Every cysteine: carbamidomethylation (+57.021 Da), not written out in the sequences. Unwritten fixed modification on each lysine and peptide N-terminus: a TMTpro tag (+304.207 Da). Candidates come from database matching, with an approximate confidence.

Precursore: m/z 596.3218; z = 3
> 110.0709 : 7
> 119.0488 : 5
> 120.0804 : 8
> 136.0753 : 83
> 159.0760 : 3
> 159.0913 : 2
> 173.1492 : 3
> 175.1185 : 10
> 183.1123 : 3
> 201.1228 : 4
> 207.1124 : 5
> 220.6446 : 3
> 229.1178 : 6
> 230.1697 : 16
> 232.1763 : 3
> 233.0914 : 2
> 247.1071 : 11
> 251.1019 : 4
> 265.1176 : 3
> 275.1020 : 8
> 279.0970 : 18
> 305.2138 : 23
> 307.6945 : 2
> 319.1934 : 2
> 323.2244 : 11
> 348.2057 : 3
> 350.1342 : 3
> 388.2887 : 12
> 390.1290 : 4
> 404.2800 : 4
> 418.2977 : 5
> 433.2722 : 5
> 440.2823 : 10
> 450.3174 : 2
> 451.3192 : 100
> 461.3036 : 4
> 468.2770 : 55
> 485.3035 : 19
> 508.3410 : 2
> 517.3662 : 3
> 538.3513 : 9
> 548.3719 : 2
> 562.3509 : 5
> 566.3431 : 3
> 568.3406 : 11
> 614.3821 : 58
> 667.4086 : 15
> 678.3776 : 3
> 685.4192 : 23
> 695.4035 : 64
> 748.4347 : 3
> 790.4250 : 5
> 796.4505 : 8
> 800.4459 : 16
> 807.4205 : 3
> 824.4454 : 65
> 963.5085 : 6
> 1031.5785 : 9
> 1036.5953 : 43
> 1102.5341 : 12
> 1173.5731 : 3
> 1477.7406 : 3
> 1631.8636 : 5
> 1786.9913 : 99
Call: YQVEYDAYK
Posterior probability: 99%
Modified residues: only the fixed ones
Chemical formula: C71[13C]14H125N13[15N]4O24
Calculated monoisotopic mass: 1785.9434 Da
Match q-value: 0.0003
Protein's organism: Mus musculus
Measured neutral mass: 1785.944 Da
Peaks accounted for:
136.0753	immonium Y
201.1228	int(VE-28)
229.1178	int(VE)
251.1019	int(YD-28)
279.0970	int(YD)
305.2138	tag ion
307.6945	y2^2
350.1342	int(YDA)
440.2823	a1
451.3192	y1
468.2770	b1
568.3406	a2
614.3821	y2
667.4086	a3
678.3776	b3-17
685.4192	y3
695.4035	b3
796.4505	a4
800.4459	y4
807.4205	b4-17
824.4454	b4
963.5085	y5
1102.5341	b6
1173.5731	b7

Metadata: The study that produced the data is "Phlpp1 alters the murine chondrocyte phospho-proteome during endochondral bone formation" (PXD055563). Source species: Mus musculus. Recorded for this sample: material: chondrocytes; extract: total protein (unenriched); fraction: 02. The sample was digested using trypsin. Measurements were performed with Orbitrap Fusion Lumos as the instrument.